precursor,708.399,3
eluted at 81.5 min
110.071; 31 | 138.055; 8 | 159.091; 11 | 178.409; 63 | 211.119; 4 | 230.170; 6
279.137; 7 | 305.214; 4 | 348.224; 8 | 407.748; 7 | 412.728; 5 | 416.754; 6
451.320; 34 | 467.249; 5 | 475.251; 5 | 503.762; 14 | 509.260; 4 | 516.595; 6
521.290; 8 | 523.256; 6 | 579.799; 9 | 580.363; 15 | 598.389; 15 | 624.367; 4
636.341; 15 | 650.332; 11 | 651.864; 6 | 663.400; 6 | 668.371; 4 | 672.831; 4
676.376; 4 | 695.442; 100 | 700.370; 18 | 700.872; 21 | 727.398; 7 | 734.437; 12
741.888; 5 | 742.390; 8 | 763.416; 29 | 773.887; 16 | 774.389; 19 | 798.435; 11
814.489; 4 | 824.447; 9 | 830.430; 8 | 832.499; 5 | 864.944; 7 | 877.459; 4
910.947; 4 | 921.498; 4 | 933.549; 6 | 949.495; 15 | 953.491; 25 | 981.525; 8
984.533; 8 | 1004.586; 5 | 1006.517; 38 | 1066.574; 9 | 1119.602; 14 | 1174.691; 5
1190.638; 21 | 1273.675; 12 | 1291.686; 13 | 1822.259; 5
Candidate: (tmtpro)-TDELWGLATHPFK(tmtpro), probability 99%
Modifications: a TMTpro tag on the N-terminus and a TMTpro tag on K13
Elemental formula: C87[13C]14H153N19[15N]4O26
Theoretical neutral mass: 2122.1708 Da
Share of listed intensity explained: 49%
Bond coverage: 11 of 12
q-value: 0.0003
Protein match: Echinoderm microtubule-associated protein-like 4 (EML4, Q9HC35)
Residues: 592-604
Specificity: one end was not made by the enzyme
Peak labels:
- 110.071: immonium H
- 159.091: immonium W
- 305.214: intact tag
- 348.224: y(3)^2
- 416.754: y(4)^2
- 451.320: y(1)
- 521.290: b(2)
- 598.389: y(2)
- 650.332: b(3)
- 695.442: y(3)
- 763.416: b(4)
- 814.489: y(4)-H2O
- 832.499: y(4)
- 921.498: a(5)
- 933.549: y(5)
- 949.495: b(5)
- 1004.586: y(6)
- 1006.517: b(6)
- 1119.602: b(7)
- 1174.691: y(8)
- 1190.638: b(8)
- 1273.675: b(9)-H2O
- 1291.686: b(9)

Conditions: The sample comes from Homo sapiens. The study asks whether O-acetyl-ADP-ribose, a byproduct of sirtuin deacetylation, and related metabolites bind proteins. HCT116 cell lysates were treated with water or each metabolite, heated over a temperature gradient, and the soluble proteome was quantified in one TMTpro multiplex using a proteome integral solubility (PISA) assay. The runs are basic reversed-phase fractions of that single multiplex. Sample conditions: strain: HCT116; material: cell lysate; extract: soluble fraction after 48-58 °C heat gradient; multiplexed treatments: water control, O-acetyl-ADP-ribose, ADP-ribose, nicotinamide, NAD, AMP (1 mM each). Protease used: trypsin. Acquisition: HCD on Orbitrap Fusion Lumos.